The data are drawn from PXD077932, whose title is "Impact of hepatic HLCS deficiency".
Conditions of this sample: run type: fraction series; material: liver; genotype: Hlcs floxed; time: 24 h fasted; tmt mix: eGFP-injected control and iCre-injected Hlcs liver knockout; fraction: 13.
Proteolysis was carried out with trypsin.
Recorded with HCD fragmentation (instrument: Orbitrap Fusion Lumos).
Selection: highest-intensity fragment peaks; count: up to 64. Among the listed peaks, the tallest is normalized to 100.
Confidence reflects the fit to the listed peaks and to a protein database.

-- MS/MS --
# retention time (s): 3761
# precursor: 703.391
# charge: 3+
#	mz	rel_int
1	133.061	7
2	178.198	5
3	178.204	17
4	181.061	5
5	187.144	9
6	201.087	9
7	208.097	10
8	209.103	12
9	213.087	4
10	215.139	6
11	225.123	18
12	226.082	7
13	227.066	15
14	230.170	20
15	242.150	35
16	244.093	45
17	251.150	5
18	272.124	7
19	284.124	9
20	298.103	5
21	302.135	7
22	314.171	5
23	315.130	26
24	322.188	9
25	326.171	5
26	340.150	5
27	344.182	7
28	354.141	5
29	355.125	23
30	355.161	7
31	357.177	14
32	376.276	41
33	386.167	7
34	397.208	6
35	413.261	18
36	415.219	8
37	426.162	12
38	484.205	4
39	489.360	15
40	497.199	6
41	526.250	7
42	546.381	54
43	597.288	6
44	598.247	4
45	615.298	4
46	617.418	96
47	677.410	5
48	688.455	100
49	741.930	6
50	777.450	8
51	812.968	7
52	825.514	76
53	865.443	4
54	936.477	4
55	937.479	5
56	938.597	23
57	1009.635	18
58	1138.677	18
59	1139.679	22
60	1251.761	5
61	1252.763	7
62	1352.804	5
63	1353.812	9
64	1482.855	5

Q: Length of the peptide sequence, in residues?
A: Length: 18 residues.

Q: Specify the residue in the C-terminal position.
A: The residue is lysine (K).

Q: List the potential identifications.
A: LQDQAAETIEALHAAGLK[+229.1629], probability 99%

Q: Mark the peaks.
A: int TI-CO (187.144) | int AE (201.087) | int HA (209.103) | int TI (215.139) | b2-NH3 (225.123) | tag ion (230.170) | b2 (242.150) | int QD (244.093) | int LH (251.150) | int AAE (272.124) | int AET-H2O (284.124) | int AET (302.135) | int IEA (314.171) | int DQA (315.130) | int ALH (322.188) | int ETI-H2O (326.171) | b3-NH3 (340.150) | int ETI (344.182) | b3 (357.177) | y1 (376.276) | int DQAA (386.167) | y6++ (413.261) | int AETI (415.219) | y2 (489.360) | y3 (546.381) | y4 (617.418) | y5 (688.455) | y6 (825.514) | y7 (938.597) | y8 (1009.635) | y9 (1138.677) | y9 isotope (1139.679) | y10 (1251.761) | y10 isotope (1252.763) | y11 (1352.804)

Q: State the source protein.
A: Phospholipid-transporting ATPase 11C (Atp11c, Q9QZW0), residues 652 to 669.

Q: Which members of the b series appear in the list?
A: b2 and b3.